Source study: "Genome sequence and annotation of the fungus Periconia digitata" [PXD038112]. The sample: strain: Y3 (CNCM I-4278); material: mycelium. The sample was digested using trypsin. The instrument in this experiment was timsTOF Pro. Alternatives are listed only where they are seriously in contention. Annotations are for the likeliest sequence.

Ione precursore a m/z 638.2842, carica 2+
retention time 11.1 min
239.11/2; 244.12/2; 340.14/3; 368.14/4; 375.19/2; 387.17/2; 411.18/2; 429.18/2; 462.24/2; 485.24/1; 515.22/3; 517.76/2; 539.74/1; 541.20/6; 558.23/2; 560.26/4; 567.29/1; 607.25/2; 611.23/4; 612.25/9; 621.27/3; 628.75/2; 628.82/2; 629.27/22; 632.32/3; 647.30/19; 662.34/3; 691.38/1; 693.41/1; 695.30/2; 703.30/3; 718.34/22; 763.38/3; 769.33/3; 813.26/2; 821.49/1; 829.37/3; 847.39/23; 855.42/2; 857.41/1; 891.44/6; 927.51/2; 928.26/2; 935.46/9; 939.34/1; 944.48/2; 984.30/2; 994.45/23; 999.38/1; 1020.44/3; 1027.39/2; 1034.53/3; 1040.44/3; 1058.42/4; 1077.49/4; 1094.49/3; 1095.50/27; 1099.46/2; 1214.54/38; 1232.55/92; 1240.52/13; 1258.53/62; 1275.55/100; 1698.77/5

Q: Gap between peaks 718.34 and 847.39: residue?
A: gap=129.05; residue=glutamate (E); residue mass=129.04

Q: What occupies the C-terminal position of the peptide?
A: Arginine, written R.

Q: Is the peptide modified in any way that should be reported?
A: Yes, the peptide is modified: carbamylation on the N-terminus.

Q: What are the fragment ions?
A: 647.30 = y6 | 718.34 = y7 +A | 847.39 = y8 +E | 994.45 = y9 +F | 1095.50 = y10 +T | 558.23 = b4 | 829.37 = y8-H2O | 1077.49 = y10-H2O | 539.74 = y10-NH3^2 | 411.18 = b3-H2O

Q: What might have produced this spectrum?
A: (carb)-HTFEASNAAER
Match confidence: 0.85

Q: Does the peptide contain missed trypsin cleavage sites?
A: Missed cleavages: none.